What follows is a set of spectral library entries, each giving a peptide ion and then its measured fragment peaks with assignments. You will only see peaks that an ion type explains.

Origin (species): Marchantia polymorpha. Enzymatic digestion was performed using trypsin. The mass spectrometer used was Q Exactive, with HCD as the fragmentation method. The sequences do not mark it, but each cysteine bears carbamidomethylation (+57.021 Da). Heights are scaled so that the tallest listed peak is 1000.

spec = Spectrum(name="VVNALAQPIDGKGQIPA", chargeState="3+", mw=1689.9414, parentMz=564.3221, mz=[995.553,785.419,568.350,511.289,497.310,398.241,384.225,370.209,356.230,326.172,313.187,299.172,285.155,214.119,211.145,200.103,199.144,187.108,186.088,185.129,183.150,171.150,158.093,101.072], intensity=[47,74,49,62,67,72,141,68,28,45,122,147,57,29,32,57,140,1000,98,36,132,262,32,85], label=["y10","y8","b6","internal PIDGK","b5","internal VNAL","b4","internal NALA","a4","internal PID","b3","internal NAL","internal VNA","internal VN","internal PI","internal AQ","b2","y2","internal NA","internal AL","internal PI-CO","a2","internal NA-CO","imm(Q)"])
How sure: 99%